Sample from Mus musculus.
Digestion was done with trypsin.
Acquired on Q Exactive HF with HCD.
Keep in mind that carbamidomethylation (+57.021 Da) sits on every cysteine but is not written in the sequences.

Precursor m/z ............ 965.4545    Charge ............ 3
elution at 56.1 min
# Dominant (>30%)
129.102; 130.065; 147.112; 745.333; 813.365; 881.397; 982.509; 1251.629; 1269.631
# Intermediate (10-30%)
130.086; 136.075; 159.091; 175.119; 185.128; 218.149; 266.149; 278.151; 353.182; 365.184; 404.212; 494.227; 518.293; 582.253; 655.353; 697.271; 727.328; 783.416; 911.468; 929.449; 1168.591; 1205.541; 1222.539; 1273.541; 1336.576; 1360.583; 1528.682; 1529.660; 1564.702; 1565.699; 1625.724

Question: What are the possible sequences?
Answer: LAAYVHGAQAWTPPASGGDDALPEDGEAK
Confidence: 99%

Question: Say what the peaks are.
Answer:
y1-H2O: 129.102
y1-NH3: 130.086
immonium Y: 136.075
y1: 147.112
immonium W: 159.091
b2: 185.128
y2: 218.149
int. PPA: 266.149
int. PPAS: 353.182
y4: 404.212
b5: 518.293
b6: 655.353
y7-H2O: 727.328
y7: 745.333
b8: 783.416
y17++: 813.365
b9: 911.468
y9: 929.449
b10: 982.509
b11: 1168.591
b12-H2O: 1251.629
b12: 1269.631
y13: 1273.541
y14: 1360.583
y16: 1528.682
y17: 1625.724
Apparently also in the isolation window: LAEQAERYDEMVESMK, 2+, precursor 964.93. Ions: y2 278.151, y3 365.184, y4 494.227, b10 1205.541, b11 1336.576